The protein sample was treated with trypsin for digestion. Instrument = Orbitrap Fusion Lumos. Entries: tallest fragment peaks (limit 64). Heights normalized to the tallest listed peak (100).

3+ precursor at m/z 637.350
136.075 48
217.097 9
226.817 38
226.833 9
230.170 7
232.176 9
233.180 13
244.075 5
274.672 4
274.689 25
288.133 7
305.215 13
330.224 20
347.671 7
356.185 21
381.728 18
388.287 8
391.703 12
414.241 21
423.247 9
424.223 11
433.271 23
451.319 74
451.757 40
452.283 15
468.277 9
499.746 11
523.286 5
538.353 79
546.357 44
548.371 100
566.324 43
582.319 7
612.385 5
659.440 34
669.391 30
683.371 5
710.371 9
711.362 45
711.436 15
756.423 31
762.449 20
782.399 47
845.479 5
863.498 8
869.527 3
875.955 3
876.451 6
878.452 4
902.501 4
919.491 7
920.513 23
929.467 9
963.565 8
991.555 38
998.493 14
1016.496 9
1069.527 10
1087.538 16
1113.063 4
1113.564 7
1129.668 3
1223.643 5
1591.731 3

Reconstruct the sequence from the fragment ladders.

At charge 3+, a precursor m/z of 637.350 gives a neutral mass of 1909.028 Da.

y series, read from the C-terminus, starting from water plus a proton (19.018):
y1 451.319: +432.301 = K(+304.21)
y2 538.353: +87.034 = S
y3 669.391: +131.038 = M
y4 756.423: +87.032 = S
y5 919.491: +163.068 = Y
Last y -> MH+ (whole peptide): 990.54 = an unread stretch

We read the b series from the N-terminus, starting from a proton (1.007):
b1 433.271: +432.264 = Q with the terminal +304.21
b2 546.357: +113.086 = L/I
b3 659.440: +113.083 = L/I
b4 762.449: +103.009 = C
b5 863.498: +101.049 = T
b6 920.513: +57.015 = G
b7 991.555: +71.042 = A

The peptide matched here is [TMTpro]-QLICTGAYSMSK[TMTpro]; its mass is calculated as 1909.030 Da. The masses do not tell L from I, so that choice is not read from the ladders.

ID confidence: high, 99%
Annotated peaks: imm(Y) 136.075, cleaved tag 305.215, b1 433.271, y1 451.319, y2 538.353, b2 546.357, b3 659.440, y3 669.391, y4 756.423, b4 762.449, b5-H2O 845.479, b5 863.498, b6-H2O 902.501, y5 919.491, b6 920.513, a7 963.565, b7 991.555, b9-H2O 1223.643